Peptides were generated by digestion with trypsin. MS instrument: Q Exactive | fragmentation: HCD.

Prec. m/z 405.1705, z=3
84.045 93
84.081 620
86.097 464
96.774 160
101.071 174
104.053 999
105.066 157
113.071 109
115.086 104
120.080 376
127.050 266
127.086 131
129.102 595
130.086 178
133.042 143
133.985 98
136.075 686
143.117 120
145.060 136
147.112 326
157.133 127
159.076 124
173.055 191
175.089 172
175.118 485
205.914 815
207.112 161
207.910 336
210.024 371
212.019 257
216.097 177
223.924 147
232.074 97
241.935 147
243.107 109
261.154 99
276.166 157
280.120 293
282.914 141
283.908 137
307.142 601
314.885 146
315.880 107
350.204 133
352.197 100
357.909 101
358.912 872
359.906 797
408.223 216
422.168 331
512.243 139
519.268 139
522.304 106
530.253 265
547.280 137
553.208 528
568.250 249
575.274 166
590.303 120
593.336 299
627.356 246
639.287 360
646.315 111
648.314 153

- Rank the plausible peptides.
  1) DKTGAGMMDC[+57.0215]K (confidence 99%)

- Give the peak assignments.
  imm. K-17 (84.081); imm. M (104.053); y1-18 (129.102); y1-17 (130.086); imm. C(cam) (133.042); y1 (147.112); y2 (307.142); y3 (422.168); b6-18 (512.243); b6 (530.253); y4 (553.208)

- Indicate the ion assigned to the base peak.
  For m/z 104.053, the assignment is imm. M: the immonium ion of methionine.